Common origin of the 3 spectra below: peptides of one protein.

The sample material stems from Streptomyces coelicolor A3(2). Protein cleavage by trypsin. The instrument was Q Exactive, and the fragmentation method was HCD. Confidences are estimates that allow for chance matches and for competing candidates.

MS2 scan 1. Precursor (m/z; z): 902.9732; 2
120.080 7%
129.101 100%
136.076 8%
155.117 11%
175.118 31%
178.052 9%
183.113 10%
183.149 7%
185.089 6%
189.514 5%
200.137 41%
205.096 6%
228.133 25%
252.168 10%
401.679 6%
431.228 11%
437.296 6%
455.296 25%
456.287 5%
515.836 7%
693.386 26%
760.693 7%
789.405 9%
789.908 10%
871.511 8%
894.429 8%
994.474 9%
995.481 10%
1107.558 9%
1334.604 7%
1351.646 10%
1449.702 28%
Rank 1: NLKVQDLEGDELLYR
Estimated probability: 0.99
Marked peaks:
136.076  imm(Y)
175.118  y1
200.137  a2
228.133  b2
455.296  b4
693.386  y5
789.405  y13(2+)
789.908  y13(2+) isotope
994.474  y8
995.481  y8 isotope
1107.558  y9
1449.702  y12

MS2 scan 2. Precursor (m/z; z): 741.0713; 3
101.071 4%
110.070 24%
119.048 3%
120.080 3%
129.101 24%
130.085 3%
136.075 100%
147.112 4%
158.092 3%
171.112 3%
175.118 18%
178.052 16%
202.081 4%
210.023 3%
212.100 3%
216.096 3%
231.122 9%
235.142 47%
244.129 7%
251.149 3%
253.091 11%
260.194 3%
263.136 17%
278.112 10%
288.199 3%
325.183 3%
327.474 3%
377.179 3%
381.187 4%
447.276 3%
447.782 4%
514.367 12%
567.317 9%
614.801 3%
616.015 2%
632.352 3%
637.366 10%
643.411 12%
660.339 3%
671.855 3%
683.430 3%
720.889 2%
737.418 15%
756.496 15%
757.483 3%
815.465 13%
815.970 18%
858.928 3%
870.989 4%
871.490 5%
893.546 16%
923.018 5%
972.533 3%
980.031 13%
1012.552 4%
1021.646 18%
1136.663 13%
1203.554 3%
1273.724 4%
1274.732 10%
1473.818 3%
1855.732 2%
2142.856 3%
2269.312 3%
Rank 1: VYNSQGVSIHDKHIEIIIR
Estimated probability: 0.99
Marked peaks:
101.071  imm(Q)
110.070  imm(H)
136.075  imm(Y)
158.092  y1-NH3
175.118  y1
202.081  internal NS
216.096  internal SQ
235.142  a2
244.129  internal DK
251.149  internal IH
253.091  internal HD
263.136  b2
278.112  internal YN
288.199  y2
377.179  b3
381.187  internal HDK
447.276  y7(2+)
514.367  y4
637.366  y10(2+)
643.411  y5
737.418  y12(2+)
756.496  y6
815.465  y14(2+)
815.970  y14(2+) isotope
870.989  y15-NH3(2+)
871.490  y15-NH3(2+) isotope
893.546  y7
923.018  y16(2+)
980.031  y17(2+)
1021.646  y8
1136.663  y9
1273.724  y10
1473.818  y12

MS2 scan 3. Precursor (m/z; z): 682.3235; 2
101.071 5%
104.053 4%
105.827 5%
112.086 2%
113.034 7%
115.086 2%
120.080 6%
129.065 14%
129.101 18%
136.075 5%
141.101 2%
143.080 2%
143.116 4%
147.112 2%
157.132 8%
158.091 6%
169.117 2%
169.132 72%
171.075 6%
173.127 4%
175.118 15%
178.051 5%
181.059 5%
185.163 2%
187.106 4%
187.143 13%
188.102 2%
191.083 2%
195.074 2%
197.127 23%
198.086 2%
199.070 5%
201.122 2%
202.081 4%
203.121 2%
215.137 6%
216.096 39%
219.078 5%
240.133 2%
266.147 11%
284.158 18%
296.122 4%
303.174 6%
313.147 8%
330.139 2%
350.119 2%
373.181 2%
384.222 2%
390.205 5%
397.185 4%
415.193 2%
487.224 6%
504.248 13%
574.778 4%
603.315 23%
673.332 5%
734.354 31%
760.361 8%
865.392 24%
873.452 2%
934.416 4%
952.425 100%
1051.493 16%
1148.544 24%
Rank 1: TNPVSMMVNSGAR
Estimated probability: 0.99
Marked peaks:
101.071  internal GA-CO
104.053  imm(M)
112.086  imm(R-NH3)
129.065  internal GA
158.091  y1-NH3
169.132  internal PV-CO
175.118  y1
187.106  internal VS
188.102  a2
191.083  internal SM-CO
197.127  internal PV
198.086  b2-H2O
199.070  b2-NH3
202.081  internal NS
216.096  b2
219.078  internal SM
266.147  internal PVS-H2O
284.158  internal PVS
296.122  b3-NH3
303.174  y3
313.147  b3
330.139  internal NSGA
350.119  internal SMM
373.181  y4-NH3
390.205  y4
487.224  y5-NH3
504.248  y5
574.778  y11(2+)
603.315  y6
734.354  y7
865.392  y8
934.416  y9-H2O
952.425  y9
1051.493  y10
1148.544  y11

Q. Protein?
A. DNA-directed RNA polymerase subunit beta' (rpoC, Q8CJT1).

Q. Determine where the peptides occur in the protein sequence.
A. NLKVQDLEGDELLYR (228-242), TNPVSMMVNSGAR (791-803), VYNSQGVSIHDKHIEIIIR (1124-1142).

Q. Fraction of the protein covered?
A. 4% coverage, from 47 of 1299 residues.